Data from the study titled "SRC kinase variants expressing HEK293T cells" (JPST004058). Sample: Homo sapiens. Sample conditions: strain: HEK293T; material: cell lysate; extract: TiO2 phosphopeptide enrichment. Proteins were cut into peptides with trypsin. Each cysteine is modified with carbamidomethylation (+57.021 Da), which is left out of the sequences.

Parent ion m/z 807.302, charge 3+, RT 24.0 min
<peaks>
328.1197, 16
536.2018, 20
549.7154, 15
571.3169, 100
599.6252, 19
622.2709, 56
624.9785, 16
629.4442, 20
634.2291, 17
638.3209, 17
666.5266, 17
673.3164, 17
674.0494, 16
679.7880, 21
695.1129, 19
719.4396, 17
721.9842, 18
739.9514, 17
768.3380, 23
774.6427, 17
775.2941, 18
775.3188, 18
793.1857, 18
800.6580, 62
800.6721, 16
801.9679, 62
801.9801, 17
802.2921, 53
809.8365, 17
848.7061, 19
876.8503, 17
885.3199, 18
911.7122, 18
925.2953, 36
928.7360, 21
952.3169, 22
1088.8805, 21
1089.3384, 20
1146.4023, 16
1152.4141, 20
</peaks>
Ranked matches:
- KFY[Phospho]DANY[Phospho]DGKEY[Phospho]DPVEAR | moderate
Ion assignments:
<peaks>
328.1197, 16 ?
536.2018, 20 ?
549.7154, 15 ?
571.3169, 100 y5
599.6252, 19 ?
622.2709, 56 y10^2
624.9785, 16 ?
629.4442, 20 ?
634.2291, 17 b4
638.3209, 17 ?
666.5266, 17 ?
673.3164, 17 ?
674.0494, 16 ?
679.7880, 21 y11^2
695.1129, 19 ?
719.4396, 17 ?
721.9842, 18 ?
739.9514, 17 ?
768.3380, 23 ?
774.6427, 17 prec-H3PO4^3
775.2941, 18 ?
775.3188, 18 ?
793.1857, 18 ?
800.6580, 62 ?
800.6721, 16 ?
801.9679, 62 ?
801.9801, 17 ?
802.2921, 53 ?
809.8365, 17 ?
848.7061, 19 ?
876.8503, 17 ?
885.3199, 18 y14-NH3^2
911.7122, 18 ?
925.2953, 36 b13^2
928.7360, 21 ?
952.3169, 22 ?
1088.8805, 21 ?
1089.3384, 20 ?
1146.4023, 16 y17^2
1152.4141, 20 ?
</peaks>